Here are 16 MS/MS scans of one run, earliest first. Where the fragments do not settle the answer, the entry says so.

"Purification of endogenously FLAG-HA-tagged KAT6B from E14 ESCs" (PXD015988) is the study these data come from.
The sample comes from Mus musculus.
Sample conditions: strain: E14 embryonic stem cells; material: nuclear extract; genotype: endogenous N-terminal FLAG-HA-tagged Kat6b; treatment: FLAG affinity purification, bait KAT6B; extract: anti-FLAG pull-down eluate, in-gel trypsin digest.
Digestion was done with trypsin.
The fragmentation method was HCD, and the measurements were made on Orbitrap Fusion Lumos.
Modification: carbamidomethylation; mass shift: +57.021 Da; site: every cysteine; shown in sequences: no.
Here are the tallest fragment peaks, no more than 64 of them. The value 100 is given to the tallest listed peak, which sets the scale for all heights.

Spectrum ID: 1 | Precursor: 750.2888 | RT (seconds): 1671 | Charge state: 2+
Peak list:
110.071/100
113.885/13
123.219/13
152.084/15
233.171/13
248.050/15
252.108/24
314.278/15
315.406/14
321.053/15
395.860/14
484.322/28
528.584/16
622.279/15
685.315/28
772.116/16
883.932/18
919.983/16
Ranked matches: no peptide assigned
Precursor neutral mass: 1498.563 Da

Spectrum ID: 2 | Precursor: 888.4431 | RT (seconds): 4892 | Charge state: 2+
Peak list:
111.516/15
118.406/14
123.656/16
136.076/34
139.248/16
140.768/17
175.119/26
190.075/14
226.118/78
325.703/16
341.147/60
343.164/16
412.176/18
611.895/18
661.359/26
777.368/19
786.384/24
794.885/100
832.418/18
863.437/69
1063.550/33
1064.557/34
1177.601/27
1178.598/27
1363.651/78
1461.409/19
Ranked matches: not identified
Precursor neutral mass: 1774.872 Da

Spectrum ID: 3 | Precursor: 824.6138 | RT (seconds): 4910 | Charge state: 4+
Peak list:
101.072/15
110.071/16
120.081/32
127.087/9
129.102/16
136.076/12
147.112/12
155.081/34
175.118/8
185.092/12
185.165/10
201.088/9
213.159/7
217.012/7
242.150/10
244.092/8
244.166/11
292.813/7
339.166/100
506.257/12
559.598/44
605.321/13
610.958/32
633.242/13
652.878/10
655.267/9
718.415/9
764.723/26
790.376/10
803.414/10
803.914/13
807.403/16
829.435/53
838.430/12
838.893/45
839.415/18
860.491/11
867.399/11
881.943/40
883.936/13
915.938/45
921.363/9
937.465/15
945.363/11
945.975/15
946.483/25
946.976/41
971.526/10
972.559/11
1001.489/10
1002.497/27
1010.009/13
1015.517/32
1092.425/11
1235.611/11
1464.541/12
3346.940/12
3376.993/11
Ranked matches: no peptide assigned
Precursor neutral mass: 3294.426 Da

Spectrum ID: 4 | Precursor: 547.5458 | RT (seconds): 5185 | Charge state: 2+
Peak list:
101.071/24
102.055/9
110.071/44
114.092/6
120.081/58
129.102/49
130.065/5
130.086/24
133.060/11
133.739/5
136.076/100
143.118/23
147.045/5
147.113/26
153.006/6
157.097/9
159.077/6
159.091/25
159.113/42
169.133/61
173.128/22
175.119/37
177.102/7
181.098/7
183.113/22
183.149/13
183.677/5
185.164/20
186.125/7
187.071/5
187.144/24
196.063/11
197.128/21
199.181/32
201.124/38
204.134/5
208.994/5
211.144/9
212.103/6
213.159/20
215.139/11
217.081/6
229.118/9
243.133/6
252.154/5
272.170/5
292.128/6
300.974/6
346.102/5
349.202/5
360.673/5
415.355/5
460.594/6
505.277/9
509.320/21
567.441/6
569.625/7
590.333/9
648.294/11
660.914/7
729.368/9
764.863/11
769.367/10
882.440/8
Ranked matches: unassigned
Precursor neutral mass: 1093.077 Da

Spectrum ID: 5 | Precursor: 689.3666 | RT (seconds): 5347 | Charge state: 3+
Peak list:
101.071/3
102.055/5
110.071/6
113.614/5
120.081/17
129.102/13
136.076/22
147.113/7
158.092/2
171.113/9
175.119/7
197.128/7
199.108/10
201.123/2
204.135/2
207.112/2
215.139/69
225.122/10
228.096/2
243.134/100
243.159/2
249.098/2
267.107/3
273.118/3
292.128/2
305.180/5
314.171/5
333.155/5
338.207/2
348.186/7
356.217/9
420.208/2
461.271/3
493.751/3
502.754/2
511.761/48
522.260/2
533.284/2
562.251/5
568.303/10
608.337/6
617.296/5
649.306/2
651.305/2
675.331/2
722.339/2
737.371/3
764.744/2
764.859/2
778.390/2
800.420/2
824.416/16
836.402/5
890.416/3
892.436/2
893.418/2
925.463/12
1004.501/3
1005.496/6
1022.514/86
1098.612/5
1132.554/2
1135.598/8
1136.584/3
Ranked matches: no confident match
Precursor neutral mass: 2065.078 Da
Seems to contain ions of: EIIPTSEFINSK (2+), giving y1 = 147.113, b2 = 243.134, y3 = 348.186, b3 = 356.217, y4 = 461.271, y5 = 608.337, y7 = 824.416, y8 = 925.463, y9 = 1022.514, y10 = 1135.598

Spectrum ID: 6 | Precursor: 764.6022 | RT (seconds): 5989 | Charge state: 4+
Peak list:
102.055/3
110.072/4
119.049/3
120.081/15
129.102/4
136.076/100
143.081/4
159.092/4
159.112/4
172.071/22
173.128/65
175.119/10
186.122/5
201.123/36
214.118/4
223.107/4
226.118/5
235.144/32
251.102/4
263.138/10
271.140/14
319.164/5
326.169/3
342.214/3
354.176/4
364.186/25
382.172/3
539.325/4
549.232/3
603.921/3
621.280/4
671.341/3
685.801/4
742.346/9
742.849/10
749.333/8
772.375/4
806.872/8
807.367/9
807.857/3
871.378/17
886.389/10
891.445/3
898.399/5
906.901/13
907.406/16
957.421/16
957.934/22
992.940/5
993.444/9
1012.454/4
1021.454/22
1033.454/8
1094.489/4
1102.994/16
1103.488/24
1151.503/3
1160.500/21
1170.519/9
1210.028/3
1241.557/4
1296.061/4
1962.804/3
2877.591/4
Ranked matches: not identified
Precursor neutral mass: 3054.380 Da

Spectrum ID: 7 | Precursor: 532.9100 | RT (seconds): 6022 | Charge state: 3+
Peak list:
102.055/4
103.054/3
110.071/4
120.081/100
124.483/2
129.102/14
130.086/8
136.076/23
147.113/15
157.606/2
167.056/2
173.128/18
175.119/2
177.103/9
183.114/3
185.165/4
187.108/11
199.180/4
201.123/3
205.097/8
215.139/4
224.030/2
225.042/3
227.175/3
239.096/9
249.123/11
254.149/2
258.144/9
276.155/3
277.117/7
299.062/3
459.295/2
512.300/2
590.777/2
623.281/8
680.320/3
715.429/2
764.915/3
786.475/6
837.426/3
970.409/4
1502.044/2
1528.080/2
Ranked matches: none found
Precursor neutral mass: 1595.708 Da

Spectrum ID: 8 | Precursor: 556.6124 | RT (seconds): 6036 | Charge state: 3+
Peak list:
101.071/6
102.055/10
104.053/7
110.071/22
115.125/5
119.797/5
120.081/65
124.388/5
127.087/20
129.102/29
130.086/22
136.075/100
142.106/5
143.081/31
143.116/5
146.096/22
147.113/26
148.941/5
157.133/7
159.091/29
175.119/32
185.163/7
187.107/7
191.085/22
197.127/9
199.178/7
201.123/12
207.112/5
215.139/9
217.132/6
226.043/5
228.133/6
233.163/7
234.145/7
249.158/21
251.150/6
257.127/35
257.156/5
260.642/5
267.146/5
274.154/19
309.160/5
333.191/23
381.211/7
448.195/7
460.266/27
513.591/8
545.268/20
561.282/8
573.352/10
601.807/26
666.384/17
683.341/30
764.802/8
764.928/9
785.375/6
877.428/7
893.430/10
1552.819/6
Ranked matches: unknown
Precursor neutral mass: 1666.815 Da

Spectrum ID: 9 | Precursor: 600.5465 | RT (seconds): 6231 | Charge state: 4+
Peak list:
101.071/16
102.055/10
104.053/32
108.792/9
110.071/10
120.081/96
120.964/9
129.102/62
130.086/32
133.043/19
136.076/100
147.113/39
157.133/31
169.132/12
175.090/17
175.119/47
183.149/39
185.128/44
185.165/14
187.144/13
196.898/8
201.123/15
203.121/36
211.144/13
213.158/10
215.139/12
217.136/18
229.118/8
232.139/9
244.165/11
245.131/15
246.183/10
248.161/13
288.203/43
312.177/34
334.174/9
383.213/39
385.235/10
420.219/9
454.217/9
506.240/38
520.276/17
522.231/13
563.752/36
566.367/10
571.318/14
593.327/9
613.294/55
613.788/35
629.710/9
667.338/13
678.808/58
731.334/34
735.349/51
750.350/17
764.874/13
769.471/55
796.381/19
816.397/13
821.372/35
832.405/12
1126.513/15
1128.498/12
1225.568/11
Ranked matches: none found
Precursor neutral mass: 2398.157 Da

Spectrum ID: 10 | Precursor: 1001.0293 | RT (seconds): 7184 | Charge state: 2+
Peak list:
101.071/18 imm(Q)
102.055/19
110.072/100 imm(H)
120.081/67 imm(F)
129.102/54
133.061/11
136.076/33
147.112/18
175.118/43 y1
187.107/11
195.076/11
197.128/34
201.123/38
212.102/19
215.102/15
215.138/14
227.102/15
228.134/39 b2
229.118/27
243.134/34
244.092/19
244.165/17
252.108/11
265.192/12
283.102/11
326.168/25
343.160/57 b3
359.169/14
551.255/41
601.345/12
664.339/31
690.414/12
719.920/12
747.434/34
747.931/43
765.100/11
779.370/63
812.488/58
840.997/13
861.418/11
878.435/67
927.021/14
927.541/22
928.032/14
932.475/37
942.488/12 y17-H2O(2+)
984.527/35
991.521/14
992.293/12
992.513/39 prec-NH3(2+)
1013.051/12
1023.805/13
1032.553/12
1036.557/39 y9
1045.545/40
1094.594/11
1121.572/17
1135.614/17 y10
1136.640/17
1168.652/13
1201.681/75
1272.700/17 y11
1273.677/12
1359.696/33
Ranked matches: {"VQDVSLSHVCSVLLAFAR": "90%"}
PTMs: only the fixed ones | Share of listed intensity explained: 26% | From protein: FAST kinase domain-containing protein 4 (Tbrg4, Q91YM4) | Protein positions: 359-376 | Species: Mus musculus | Precursor neutral mass: 2000.044 Da | Residues the ladder does not order: V1-Q2, V4-S7, C10-A17

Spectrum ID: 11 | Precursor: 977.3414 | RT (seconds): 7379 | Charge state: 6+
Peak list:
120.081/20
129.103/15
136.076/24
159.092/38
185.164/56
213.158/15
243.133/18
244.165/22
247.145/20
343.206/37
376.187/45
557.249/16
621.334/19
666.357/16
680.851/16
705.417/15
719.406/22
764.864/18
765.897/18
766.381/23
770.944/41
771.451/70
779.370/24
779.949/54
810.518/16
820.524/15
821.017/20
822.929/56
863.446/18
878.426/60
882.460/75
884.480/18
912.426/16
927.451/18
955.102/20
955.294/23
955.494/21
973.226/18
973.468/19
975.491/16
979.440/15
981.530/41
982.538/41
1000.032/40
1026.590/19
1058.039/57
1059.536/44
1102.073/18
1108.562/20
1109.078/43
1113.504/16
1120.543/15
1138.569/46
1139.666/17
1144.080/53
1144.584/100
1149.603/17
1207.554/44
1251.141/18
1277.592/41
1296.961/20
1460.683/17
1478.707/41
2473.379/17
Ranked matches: no reliable match
Precursor neutral mass: 5858.005 Da

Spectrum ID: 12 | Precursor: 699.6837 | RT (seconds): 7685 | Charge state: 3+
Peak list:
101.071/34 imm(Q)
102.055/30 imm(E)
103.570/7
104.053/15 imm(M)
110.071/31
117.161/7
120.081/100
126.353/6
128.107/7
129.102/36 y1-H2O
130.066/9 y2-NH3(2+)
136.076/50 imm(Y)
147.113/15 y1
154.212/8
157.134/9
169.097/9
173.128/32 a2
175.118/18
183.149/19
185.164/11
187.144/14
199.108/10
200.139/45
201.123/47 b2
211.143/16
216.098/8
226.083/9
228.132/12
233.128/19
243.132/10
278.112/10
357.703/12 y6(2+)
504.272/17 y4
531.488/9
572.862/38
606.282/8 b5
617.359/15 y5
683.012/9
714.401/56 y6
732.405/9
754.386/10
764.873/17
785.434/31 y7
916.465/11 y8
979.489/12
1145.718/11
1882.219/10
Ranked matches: {"SLQNYIMPYAMAPILDEK": "90%"}
PTMs: none | Share of listed intensity explained: 45% | From protein: Small subunit processome component 20 homolog (Utp20, Q5XG71) | Protein positions: 1607-1624 | Species: Mus musculus | Precursor neutral mass: 2096.029 Da | Residues the ladder does not order: S1-L2, Q3-Y5, I6-A10, L15-E17

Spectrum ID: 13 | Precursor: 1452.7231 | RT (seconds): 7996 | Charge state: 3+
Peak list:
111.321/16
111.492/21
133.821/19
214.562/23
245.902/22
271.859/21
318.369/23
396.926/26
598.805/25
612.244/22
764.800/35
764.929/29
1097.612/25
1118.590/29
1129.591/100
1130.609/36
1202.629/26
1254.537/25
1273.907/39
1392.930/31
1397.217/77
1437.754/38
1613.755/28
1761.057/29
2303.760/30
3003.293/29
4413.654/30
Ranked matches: unidentified
Precursor neutral mass: 4355.147 Da

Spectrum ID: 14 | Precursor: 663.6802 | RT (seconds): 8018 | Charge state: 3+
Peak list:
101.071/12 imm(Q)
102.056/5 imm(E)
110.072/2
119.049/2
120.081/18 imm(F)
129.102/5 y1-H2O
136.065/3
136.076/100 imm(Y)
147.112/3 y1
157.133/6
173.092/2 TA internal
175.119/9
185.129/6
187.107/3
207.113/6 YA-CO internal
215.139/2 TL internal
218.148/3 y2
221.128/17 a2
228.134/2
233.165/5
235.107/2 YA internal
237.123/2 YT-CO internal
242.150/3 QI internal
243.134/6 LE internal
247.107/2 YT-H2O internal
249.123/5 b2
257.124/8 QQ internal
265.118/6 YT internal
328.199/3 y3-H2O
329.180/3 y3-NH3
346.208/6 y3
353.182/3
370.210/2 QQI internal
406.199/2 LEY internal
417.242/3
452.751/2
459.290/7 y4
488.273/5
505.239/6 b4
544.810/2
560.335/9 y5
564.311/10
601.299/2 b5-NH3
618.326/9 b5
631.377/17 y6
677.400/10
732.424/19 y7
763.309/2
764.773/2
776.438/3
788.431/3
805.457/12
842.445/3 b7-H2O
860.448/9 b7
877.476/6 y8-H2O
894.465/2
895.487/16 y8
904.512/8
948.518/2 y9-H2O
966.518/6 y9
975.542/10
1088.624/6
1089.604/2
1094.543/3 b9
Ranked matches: {"TFQQILEYAYTATLQAK": "99%"}
PTMs: none | Share of listed intensity explained: 73% | From protein: Zinc finger and BTB domain containing 16 (Zbtb16, Q3UQ17) | Protein positions: 79-95 | Species: Mus musculus | Precursor neutral mass: 1988.019 Da | Residues the ladder does not order: T1-F2, L6-E7

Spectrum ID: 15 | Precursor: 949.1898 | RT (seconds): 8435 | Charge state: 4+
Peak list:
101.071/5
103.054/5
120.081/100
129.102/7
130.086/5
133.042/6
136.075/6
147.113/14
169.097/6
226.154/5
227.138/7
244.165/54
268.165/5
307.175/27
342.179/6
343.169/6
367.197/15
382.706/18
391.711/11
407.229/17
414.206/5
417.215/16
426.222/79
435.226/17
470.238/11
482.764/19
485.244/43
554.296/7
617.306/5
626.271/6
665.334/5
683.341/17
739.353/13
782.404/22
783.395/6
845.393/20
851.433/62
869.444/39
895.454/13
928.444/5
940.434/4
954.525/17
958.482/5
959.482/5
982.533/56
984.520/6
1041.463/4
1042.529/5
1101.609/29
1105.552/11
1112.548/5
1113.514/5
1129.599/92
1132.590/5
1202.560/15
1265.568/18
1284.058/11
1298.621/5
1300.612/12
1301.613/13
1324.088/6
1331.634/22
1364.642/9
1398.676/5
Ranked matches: no confident match
Precursor neutral mass: 3792.730 Da

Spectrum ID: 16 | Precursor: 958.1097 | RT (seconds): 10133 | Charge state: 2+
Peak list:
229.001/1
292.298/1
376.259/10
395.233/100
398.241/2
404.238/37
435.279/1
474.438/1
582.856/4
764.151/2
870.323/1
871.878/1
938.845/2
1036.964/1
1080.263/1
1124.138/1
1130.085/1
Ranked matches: none found
Precursor neutral mass: 1914.205 Da